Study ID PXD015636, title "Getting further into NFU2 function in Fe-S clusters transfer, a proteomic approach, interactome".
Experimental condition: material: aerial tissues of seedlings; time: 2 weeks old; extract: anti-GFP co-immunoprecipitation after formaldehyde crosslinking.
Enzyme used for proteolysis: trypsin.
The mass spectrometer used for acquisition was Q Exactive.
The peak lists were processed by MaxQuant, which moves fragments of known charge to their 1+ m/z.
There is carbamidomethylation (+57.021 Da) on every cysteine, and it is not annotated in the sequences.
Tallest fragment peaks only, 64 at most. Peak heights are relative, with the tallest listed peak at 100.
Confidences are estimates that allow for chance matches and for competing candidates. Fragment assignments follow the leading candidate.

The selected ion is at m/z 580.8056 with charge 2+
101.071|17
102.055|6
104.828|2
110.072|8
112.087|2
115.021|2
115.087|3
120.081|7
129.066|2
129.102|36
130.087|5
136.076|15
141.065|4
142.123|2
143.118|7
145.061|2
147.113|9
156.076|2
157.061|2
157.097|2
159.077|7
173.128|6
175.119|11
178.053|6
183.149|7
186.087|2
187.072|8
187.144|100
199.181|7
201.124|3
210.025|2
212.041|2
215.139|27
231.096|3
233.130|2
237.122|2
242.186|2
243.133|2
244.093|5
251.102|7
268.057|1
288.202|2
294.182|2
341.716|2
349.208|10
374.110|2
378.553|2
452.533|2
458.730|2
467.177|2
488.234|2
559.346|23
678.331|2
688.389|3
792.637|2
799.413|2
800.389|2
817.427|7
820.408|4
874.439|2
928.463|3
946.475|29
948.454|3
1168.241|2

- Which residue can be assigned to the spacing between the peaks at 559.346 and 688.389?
  The distance between the peaks is 129.043, which fits the residue mass of glutamate (E), 129.043.

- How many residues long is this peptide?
  Number of residues: 10.

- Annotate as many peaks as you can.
  imm. E at 102.055, y1-H2O at 129.102, y1-NH3 at 130.087, y1 at 147.113, a2 at 187.144, b2 at 215.139, int. LE at 243.133, y3 at 349.208, y5 at 559.346, y6 at 688.389, y7-H2O at 799.413, y7 at 817.427, y8-H2O at 928.463, y8 at 946.475

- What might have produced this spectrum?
  TLEEEPITTK, probability 99%